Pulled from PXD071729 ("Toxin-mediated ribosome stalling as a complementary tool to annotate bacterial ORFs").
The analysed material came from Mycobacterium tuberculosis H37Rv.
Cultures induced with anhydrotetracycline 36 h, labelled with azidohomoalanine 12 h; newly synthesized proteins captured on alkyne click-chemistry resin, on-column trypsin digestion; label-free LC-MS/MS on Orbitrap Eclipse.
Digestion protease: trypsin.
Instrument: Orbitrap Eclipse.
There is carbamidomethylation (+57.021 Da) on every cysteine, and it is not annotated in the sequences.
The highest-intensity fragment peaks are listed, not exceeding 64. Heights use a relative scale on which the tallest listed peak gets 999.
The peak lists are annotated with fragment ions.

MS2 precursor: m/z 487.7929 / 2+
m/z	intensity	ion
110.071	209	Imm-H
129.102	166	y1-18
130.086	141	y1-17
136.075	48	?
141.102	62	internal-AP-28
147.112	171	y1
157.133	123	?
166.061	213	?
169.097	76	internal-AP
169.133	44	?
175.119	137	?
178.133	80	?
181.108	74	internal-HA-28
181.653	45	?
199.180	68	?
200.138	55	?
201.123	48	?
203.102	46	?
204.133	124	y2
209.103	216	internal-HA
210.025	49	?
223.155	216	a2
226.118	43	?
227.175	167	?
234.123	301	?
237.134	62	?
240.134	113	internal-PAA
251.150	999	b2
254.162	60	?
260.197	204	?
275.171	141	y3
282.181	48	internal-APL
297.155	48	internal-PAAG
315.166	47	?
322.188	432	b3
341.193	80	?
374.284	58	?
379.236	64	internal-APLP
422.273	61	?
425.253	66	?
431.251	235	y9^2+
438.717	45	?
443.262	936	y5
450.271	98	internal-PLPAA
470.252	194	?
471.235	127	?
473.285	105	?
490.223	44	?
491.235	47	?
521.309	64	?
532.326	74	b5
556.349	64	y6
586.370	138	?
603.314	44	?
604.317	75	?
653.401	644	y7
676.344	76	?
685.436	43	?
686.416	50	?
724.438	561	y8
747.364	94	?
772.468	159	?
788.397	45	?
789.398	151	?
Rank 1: LHAPLPAAGK
P(correct): 99%
Other candidates: none
Chemical formula: C45H75N13O11; Calculated mass: 973.5709 Da; Explained intensity: 62%; Bonds covered: 8 of 9; Protein match: 3-hydroxyacyl-thioester dehydratase Y (htdY, I6YBZ8); Protein's organism: Mycobacterium tuberculosis
Looks chimeric with: TTSVIVAGAR (2+), giving y1 175.119, b2 203.102, y5 473.285, y6 586.370, y7 685.436, y8 772.468